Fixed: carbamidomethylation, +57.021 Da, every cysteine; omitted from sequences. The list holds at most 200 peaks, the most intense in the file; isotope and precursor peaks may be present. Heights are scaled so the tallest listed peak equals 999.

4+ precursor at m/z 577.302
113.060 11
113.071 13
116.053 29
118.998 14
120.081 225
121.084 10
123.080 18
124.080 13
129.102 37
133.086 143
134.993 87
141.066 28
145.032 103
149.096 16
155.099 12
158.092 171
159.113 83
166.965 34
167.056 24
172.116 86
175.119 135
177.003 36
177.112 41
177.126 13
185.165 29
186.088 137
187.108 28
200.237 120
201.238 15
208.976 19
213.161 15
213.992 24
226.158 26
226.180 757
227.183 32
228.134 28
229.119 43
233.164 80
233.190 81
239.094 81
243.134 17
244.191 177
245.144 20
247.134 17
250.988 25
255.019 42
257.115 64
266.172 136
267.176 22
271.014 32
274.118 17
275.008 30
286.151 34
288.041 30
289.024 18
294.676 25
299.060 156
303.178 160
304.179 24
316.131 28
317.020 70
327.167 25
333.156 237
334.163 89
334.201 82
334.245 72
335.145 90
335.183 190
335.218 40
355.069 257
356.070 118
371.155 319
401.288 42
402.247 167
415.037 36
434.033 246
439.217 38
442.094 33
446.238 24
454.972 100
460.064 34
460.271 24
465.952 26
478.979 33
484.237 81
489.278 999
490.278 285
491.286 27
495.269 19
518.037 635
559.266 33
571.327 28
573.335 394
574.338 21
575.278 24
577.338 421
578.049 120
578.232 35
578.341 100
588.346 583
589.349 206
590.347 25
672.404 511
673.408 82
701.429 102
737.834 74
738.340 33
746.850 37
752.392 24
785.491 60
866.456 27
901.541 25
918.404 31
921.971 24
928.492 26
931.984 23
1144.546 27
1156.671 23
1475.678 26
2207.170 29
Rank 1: NAFLESELDEKESLLVSVQR
Conf.: very strong, 99%
Elemental formula: C100H164N26O36
Calculated mass: 2305.1802 Da
Intensity explained: 34%
Bonds covered: 12 of 19
Protein's organism: Homo sapiens
Measured neutral mass: 2305.179 Da
Order taken from the database: N1-A2, S6-E12
Marked peaks:
| m/z | ion |
|---|---|
| 489.278 | y4 |
| 588.346 | y5 |
| 490.278 | y4 M+1 |
| 333.156 | b3 |
| 120.081 | imm. F |
| 589.349 | y5 M+1 |
| 158.092 | a2 |
| 402.247 | y3 |
| 303.178 | y2 |
| 186.088 | b2 |
| 175.119 | y1 |
| 701.429 | y6 |
| 737.834 | b13-H2O(2+) |
| 746.850 | b13(2+) |
| 286.151 | y2-NH3 |
| 738.340 | b13-H2O(2+) M+1 |
| 316.131 | b3-NH3 |
| 571.327 | y5-NH3 |
| 866.456 | y15(2+) |
| 491.286 | y4 M+2 |
| 1475.678 | b13-NH3 |
| 294.676 | y5(2+) |
| 590.347 | y5 M+2 |
| 901.541 | y8 |
| 446.238 | b4 |
| 921.971 | y16-H2O(2+) |
| 304.179 | y2 M+1 |
| 575.278 | b5 |
| 245.144 | y4(2+) |
| 121.084 | imm. F M+1 |

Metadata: Taxon: Homo sapiens. Proteolysis was carried out with trypsin. Fragmentation by HCD.